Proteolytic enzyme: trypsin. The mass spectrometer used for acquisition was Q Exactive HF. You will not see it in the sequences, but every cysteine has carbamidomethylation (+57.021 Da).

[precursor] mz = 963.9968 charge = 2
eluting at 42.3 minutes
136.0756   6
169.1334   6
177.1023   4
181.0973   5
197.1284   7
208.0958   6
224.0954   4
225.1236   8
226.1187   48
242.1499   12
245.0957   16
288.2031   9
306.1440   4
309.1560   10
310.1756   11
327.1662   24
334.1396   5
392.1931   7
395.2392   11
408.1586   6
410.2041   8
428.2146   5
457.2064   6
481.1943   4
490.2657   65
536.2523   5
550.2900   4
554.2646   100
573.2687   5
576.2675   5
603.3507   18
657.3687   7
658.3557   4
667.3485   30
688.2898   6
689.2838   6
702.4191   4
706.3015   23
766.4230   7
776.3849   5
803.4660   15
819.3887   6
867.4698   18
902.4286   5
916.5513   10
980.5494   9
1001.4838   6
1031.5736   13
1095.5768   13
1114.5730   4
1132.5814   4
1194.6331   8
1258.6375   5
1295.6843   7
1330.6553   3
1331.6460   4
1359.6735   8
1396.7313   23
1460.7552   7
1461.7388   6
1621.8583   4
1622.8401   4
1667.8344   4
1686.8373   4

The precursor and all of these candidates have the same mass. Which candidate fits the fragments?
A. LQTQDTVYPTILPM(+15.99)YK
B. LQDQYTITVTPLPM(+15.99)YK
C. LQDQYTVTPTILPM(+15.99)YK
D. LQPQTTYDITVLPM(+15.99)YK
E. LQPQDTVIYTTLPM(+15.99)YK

Selected: D, LQPQTTYDITVLPM(+15.99)YK. Matched b and y ions stand at 5 for A, 5 for B, 5 for C, 11 for D and 6 for E.

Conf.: 99%
Annotation: imm. Y 136.0756, b2-NH3 225.1236, b2 242.1499, int PQT-H2O 309.1560, y2 310.1756, int PQT 327.1662, int PM(+15.99)Y 408.1586, int PQTT 428.2146, y3 457.2064, int TTYD 481.1943, y4-CH4SO 490.2657, y4-H2O 536.2523, y4 554.2646, y5-CH4SO 603.3507, y5 667.3485, y6-CH4SO 702.4191, int PQTTYD 706.3015, y6 766.4230, y7-CH4SO 803.4660, y7 867.4698, y8-CH4SO 916.5513, y8 980.5494, y9-CH4SO 1031.5736, y9 1095.5768, y10-CH4SO 1194.6331, y10 1258.6375, y11-CH4SO 1295.6843, y11 1359.6735, y12-CH4SO 1396.7313, y14-CH4SO 1621.8583, y14-H2O 1667.8344